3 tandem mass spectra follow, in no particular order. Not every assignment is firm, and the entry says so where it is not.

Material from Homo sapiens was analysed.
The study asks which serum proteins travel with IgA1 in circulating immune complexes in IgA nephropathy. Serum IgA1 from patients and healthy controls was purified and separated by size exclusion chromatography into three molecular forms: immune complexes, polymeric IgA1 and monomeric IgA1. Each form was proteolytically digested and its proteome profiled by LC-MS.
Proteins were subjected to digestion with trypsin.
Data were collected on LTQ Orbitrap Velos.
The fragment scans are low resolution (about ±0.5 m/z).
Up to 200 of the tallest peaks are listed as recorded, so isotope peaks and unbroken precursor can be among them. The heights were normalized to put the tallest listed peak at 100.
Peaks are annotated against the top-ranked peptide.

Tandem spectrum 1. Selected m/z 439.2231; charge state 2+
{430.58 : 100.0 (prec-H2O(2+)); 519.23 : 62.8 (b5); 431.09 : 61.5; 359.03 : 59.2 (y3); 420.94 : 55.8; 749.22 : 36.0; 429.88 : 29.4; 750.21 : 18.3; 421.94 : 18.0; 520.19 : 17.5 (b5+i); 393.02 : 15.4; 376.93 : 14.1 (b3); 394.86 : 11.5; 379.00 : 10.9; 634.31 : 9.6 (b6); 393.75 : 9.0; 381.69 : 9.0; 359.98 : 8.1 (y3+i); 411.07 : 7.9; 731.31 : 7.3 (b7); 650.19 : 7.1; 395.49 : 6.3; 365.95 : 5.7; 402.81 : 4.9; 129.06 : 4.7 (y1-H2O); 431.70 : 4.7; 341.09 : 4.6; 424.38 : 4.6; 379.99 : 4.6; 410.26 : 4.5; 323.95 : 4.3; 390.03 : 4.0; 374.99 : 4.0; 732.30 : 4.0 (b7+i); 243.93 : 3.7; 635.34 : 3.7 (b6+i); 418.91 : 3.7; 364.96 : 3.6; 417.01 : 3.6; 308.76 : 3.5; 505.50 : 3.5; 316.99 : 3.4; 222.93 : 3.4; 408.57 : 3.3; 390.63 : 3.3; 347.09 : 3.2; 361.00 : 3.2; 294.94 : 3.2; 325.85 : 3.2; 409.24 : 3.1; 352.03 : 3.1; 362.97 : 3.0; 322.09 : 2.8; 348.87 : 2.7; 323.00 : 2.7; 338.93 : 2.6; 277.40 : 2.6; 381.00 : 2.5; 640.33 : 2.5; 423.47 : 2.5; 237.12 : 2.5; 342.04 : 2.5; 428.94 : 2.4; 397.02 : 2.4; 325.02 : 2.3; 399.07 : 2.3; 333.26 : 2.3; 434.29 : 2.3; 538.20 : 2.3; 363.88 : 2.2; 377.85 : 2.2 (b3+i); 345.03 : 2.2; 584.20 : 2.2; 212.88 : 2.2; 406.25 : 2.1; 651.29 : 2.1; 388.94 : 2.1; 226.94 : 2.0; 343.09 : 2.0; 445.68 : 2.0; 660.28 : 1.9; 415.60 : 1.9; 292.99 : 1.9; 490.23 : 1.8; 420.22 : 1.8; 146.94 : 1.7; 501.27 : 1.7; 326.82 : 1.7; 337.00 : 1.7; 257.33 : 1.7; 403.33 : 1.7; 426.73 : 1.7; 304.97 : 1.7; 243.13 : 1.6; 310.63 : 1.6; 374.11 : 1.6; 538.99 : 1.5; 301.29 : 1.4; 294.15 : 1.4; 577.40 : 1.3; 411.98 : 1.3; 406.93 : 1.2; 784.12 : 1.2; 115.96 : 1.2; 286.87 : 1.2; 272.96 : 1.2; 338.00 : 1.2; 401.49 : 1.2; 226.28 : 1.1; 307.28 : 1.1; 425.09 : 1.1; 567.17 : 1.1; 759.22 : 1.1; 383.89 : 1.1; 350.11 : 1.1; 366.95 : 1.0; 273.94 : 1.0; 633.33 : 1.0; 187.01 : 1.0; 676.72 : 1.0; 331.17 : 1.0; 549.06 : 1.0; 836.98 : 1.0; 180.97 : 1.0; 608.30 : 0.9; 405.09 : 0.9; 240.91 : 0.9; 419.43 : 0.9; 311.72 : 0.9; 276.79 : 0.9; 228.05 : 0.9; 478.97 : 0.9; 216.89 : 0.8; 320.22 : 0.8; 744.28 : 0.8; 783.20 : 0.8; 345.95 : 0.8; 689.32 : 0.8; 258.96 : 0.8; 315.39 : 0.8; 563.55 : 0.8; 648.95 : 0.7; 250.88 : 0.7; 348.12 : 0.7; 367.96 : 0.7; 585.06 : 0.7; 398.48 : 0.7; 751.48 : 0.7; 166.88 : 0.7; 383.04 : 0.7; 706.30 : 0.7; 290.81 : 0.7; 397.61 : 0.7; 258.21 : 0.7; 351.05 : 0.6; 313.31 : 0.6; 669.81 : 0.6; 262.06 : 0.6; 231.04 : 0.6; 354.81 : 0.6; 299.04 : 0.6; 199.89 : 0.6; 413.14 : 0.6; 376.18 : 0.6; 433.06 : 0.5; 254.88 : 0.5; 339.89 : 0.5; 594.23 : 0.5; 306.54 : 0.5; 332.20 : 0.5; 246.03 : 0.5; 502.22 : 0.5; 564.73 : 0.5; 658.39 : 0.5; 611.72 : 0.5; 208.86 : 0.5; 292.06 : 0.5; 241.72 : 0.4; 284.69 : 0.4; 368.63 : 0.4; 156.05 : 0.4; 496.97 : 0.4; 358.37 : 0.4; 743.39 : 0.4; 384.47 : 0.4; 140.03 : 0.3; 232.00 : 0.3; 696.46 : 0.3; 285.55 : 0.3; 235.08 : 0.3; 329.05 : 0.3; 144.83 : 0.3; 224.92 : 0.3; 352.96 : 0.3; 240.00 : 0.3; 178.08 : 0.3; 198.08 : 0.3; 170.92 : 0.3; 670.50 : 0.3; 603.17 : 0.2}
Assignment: FQTAADPK (confidence 0.55); else KDDDKTR (confidence 0.10); else something else (confidence 0.35)
Another sequence also explains some of the peaks.
Measured neutral mass: 876.432 Da

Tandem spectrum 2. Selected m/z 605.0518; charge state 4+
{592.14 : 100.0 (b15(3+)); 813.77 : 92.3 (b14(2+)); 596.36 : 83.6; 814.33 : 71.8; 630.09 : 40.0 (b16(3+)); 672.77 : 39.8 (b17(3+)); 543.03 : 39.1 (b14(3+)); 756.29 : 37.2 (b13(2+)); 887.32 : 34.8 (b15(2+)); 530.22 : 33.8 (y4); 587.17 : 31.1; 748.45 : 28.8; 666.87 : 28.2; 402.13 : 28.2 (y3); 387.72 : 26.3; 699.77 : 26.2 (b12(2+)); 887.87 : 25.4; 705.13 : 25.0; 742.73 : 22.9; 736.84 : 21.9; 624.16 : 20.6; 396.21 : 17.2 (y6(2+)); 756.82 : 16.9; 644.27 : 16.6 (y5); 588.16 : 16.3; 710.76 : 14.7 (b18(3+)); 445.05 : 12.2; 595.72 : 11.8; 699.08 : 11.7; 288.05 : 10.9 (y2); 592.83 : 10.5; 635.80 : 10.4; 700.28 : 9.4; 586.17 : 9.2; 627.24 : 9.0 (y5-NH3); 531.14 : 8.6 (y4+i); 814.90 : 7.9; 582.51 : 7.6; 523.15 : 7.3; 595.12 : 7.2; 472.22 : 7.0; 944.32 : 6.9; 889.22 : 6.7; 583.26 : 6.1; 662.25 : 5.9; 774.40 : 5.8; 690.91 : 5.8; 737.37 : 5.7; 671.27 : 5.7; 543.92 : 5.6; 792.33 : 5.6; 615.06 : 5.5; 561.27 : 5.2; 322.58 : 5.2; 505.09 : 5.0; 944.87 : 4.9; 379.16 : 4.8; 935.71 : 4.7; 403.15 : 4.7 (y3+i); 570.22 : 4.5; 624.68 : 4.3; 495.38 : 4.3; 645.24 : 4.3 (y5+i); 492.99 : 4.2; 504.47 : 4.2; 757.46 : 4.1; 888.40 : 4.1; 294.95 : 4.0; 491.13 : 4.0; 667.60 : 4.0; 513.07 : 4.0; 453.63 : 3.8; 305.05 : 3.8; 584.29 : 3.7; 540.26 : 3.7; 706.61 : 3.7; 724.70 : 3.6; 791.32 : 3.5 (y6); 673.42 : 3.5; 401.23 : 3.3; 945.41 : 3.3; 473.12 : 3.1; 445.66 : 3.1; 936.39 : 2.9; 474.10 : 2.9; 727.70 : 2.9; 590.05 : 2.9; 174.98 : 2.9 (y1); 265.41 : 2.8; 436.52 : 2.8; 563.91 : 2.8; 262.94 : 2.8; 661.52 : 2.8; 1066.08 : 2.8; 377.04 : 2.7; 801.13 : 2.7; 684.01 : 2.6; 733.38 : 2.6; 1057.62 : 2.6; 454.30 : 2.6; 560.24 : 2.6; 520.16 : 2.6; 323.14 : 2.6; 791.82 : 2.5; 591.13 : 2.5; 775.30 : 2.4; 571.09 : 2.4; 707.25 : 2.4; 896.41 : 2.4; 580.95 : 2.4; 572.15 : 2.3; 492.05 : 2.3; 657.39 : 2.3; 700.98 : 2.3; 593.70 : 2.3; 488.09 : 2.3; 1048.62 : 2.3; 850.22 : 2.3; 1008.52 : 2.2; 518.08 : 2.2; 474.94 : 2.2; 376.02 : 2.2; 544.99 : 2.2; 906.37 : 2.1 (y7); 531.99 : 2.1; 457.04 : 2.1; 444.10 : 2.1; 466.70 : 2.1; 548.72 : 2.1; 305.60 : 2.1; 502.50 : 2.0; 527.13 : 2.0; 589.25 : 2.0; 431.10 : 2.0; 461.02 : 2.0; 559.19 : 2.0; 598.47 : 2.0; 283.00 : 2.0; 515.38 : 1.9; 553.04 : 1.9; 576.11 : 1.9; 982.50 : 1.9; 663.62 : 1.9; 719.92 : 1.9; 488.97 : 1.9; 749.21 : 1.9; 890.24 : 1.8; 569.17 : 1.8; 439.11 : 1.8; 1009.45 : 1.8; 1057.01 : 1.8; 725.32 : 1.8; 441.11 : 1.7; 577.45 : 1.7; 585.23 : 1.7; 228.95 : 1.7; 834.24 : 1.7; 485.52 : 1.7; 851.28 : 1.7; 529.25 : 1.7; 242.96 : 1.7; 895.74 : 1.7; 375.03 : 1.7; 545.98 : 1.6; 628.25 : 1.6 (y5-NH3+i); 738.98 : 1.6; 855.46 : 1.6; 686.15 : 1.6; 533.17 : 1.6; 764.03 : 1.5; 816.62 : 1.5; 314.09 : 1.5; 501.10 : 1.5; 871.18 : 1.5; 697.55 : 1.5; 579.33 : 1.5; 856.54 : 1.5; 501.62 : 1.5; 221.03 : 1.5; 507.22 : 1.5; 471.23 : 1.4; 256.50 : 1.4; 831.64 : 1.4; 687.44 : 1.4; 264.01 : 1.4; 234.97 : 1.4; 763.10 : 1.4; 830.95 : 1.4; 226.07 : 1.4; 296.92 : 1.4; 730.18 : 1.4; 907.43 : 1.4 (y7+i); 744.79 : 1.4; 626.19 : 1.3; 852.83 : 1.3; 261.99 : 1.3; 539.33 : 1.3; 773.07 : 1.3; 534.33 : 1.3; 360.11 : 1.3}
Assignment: LDDLRAEDHFSVIDFNQNIR (confidence 0.99)
Formula: C105H161N31O35 | Measured neutral mass: 2416.178 Da

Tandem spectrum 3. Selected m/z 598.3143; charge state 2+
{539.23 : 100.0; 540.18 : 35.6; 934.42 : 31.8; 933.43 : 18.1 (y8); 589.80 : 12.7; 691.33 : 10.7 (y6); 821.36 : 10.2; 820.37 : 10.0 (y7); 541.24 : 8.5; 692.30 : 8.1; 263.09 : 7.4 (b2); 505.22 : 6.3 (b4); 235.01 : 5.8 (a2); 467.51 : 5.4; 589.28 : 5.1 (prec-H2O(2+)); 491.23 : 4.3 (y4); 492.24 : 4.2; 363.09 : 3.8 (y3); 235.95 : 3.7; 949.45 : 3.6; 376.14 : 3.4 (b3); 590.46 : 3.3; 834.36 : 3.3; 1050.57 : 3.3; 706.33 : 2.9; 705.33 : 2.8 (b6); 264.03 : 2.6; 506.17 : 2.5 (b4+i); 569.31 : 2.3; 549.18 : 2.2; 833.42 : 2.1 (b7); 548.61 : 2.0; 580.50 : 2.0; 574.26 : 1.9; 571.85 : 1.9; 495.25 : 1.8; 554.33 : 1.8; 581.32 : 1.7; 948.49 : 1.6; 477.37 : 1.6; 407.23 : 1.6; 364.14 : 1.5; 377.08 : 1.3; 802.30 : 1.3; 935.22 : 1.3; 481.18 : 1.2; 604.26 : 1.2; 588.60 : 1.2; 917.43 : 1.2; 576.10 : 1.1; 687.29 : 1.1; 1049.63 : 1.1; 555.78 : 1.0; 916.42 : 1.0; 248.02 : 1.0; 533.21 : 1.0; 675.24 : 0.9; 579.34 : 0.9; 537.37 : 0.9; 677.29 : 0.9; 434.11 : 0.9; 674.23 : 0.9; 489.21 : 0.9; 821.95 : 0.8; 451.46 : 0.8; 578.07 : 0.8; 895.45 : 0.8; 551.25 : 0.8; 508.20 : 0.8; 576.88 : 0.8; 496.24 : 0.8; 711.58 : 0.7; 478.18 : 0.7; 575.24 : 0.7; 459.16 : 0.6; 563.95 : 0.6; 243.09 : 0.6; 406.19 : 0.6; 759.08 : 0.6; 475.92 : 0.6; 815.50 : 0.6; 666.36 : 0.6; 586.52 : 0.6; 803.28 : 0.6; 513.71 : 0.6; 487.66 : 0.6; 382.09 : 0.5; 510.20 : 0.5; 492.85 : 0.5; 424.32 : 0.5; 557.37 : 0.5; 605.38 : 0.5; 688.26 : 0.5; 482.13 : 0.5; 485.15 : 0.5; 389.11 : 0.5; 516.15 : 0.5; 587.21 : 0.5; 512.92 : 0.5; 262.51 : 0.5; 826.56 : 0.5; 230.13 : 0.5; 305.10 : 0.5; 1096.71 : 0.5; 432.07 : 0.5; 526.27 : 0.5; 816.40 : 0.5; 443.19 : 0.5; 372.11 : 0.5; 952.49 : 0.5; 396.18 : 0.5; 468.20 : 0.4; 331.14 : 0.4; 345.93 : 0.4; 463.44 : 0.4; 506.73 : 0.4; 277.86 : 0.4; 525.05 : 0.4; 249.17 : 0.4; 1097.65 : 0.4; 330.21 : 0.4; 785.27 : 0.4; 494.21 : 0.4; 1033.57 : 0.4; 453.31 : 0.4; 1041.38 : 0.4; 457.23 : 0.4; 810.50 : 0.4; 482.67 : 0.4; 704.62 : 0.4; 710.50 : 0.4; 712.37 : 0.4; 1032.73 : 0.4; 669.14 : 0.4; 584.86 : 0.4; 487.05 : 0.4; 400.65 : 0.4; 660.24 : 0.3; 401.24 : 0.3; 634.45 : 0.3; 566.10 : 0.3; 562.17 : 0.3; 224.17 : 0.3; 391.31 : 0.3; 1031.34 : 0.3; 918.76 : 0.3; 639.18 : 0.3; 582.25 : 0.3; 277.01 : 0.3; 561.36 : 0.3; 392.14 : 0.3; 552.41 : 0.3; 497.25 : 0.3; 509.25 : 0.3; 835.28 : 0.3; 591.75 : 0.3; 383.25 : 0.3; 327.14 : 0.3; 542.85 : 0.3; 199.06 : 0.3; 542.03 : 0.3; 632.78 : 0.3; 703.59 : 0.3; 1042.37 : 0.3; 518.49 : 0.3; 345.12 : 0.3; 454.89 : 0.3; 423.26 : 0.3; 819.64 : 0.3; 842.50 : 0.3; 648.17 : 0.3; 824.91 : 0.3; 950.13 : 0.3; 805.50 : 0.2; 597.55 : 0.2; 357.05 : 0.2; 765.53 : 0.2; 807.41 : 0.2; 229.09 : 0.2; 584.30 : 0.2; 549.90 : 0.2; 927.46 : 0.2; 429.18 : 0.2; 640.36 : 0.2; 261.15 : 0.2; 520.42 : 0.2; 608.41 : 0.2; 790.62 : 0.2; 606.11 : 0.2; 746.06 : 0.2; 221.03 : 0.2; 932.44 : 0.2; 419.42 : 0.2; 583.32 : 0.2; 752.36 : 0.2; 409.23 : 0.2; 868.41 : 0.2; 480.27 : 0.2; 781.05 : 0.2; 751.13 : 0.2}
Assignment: VYLESLQDTK (confidence 0.99)
Formula: C53H86N12O19 | Measured neutral mass: 1194.614 Da